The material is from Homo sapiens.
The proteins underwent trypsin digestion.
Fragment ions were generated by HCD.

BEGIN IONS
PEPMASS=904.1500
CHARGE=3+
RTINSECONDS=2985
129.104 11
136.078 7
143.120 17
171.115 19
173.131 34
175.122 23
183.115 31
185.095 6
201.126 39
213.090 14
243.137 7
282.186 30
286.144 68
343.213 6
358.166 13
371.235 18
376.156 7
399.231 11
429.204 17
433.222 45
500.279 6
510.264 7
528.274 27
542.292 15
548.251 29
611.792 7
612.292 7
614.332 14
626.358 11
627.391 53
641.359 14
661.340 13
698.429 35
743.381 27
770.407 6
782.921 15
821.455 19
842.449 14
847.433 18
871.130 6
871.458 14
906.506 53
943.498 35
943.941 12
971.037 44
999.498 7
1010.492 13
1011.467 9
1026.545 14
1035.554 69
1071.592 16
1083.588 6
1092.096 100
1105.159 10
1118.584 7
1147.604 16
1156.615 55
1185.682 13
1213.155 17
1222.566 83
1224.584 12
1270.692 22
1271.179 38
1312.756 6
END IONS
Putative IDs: {"VADLELEEGLAEEKLKTVEEAAAPR": "high"}
PTMs: none; Calculated mass: 2709.4073 Da; Precursor error: +7.7 ppm; Explained intensity: 61%; Precursor neutral mass: 2709.428 Da; Order taken from the database: G9-L10, A11-L15, E20-A22, A23-P24
Peak identities: 175.12 (y1), 343.21 (y3), 614.33 (y6), 743.38 (y7), 842.45 (y8), 943.50 (y9), 1071.59 (y10), 821.46 (y15^2), 906.51 (y17^2), 971.04 (y18^2), 1035.55 (y19^2), 1092.10 (y20^2), 1156.62 (y21^2), 1213.16 (y22^2), 871.13 (y24^3), 171.12 (b2), 286.14 (b3), 399.23 (b4), 528.27 (b5), 641.36 (b6), 770.41 (b7), 1026.55 (y19-18^2), 1083.59 (y20-17^2), 1147.60 (y21-18^2), 510.26 (b5-18), 143.12 (a2), 371.24 (a4), 500.28 (a5), 173.13 (int. TV-28), 183.12 (int. TV-18), 201.13 (int. TV), 243.14 (int. LE), 358.17 (int. DLE), 429.20 (int. ADLE), 871.46 (y24^3 13C)